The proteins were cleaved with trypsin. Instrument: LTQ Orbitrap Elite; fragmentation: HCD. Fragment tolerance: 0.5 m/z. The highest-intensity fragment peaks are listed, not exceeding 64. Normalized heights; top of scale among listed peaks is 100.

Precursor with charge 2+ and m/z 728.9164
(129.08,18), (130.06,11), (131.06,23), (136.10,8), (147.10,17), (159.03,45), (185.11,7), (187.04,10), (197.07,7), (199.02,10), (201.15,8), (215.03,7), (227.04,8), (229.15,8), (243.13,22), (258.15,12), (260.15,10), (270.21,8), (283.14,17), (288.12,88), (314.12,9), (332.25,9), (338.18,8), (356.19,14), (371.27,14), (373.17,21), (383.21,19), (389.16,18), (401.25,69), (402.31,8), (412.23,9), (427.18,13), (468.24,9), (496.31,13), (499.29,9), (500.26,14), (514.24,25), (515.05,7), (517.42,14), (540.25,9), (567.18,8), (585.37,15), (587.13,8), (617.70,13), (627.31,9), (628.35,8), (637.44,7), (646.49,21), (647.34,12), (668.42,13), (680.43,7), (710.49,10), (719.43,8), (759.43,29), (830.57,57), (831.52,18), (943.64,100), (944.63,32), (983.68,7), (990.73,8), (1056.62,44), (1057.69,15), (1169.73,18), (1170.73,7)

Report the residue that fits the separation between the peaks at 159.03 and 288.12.
The gap comes to 129.09. The residue that fits is glutamate (E), residue mass 129.04.

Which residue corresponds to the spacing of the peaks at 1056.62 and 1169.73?
A difference of 113.11 is observed; it matches leucine or isoleucine (L/I), residue mass 113.08.

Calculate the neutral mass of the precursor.
Take the m/z, subtract 1.00728, multiply what remains by 2, and you get 1455.818 Da.

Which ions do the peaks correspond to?
y1-H2O (129.08), a2 (131.06), y1 (147.10), b2 (159.03), y2-H2O (258.15), a3 (260.15), b3-H2O (270.21), b3 (288.12), y3-H2O or y6-H2O(2+) (371.27), a4 (373.17), b4-H2O (383.21), y3 (389.16), b4 (401.25), b4 iso1 (402.31), b5-H2O (496.31), y4-H2O (499.29), y4-NH3 (500.26), b5 (514.24), b5 iso1 (515.05), y4 (517.42), y10(2+) (585.37), b6 (627.31), y5 (646.49), y5 iso1 (647.34), b7-H2O (680.43), y6 (759.43), y7 (830.57), y7 iso1 (831.52), y8 (943.64), y8 iso1 (944.63), y9 (1056.62), y9 iso1 (1057.69), y10 (1169.73), y10 iso1 (1170.73)

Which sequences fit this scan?
SAELILALEQLEK
Assignment confidence: good, 95%

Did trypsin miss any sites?
Missed cleavages: none.

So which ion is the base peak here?
Ion y8 is the peak at m/z 943.64: the last 8 residues (LALEQLEK), charge 1+.

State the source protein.
Transcription termination/antitermination protein NusA (nusA, B8I6E4, Ruminiclostridium cellulolyticum), residues 2 to 14.